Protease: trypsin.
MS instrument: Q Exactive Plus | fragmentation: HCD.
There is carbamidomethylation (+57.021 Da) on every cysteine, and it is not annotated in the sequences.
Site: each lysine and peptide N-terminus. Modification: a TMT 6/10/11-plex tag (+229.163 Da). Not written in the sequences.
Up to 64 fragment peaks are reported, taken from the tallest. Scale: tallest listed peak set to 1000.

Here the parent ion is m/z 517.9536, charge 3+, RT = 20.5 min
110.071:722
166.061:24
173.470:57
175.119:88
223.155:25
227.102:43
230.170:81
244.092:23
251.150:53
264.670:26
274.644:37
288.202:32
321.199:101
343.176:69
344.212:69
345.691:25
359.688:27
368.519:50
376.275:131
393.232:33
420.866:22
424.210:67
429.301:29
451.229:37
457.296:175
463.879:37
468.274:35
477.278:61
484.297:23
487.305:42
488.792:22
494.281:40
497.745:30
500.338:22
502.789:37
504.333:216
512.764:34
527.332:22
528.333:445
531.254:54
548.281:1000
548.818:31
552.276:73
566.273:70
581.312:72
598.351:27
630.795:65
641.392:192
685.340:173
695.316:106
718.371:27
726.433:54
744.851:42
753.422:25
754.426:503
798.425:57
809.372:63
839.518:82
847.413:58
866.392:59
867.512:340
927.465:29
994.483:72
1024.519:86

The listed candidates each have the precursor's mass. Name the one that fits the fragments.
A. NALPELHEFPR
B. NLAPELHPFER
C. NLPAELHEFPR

Answer: B (NLAPELHPFER). b and y ion matches: 14 for A, 16 for B and 12 for C.

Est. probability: 99%
Annotation: 110.071 is immonium H; 175.119 is y_1; 223.155 is int LH-CO; 227.102 is int PE; 230.170 is tag ion; 251.150 is int LH; 274.644 is y_4++; 343.176 is y_5++; 344.212 is b_1; 429.301 is a_2; 451.229 is y_3; 457.296 is b_2; 494.281 is b_7-NH3++; 500.338 is a_3; 502.789 is b_7++; 512.764 is y_8++; 528.333 is b_3; 531.254 is y_4-NH3; 548.281 is y_4; 685.340 is y_5; 726.433 is a_5; 754.426 is b_5; 798.425 is y_6; 839.518 is a_6; 867.512 is b_6; 927.465 is y_7; 1024.519 is y_8